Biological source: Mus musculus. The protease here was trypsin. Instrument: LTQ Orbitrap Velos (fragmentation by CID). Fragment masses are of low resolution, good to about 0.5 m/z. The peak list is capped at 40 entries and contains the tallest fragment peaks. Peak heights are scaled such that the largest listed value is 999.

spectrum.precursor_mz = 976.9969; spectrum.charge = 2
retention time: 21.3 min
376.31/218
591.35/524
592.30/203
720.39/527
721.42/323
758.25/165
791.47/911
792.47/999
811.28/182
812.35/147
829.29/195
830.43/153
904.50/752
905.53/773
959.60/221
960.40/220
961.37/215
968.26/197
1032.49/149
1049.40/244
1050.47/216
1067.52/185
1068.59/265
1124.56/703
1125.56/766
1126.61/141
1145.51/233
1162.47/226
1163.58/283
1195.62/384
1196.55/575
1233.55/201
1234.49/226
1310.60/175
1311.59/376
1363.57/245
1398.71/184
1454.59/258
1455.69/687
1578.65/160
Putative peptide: AGLEQGSDAGYLAESQK[TMT6plex] [very high, 99%]
Modifications: a TMT 6/10/11-plex tag on K17; Elemental formula: C80[13C]4H134N21[15N]O31; Precursor error: +5.2 ppm; Share of listed intensity explained: 50%; Backbone bonds with an ion: 10 of 16; Source protein: Trifunctional enzyme subunit alpha, mitochondrial (Hadha, Q8BMS1); Species: Mus musculus; Neutral mass: 1951.979 Da
Identified fragments: 376.31 y1+ | 591.35 y3+ | 592.30 y3+ isotope | 720.39 y4+ | 721.42 y4+ isotope | 758.25 b8+ | 791.47 y5+ | 811.28 b9-H2O+ | 829.29 b9+ | 904.50 y6+ | 968.26 p-H2O++ | 1032.49 b11-NH3+ | 1049.40 b11+ | 1067.52 y7+ | 1124.56 y8+ | 1145.51 b12-NH3+ | 1162.47 b12+ | 1195.62 y9+ | 1233.55 b13+ | 1310.60 y10+ | 1454.59 y12+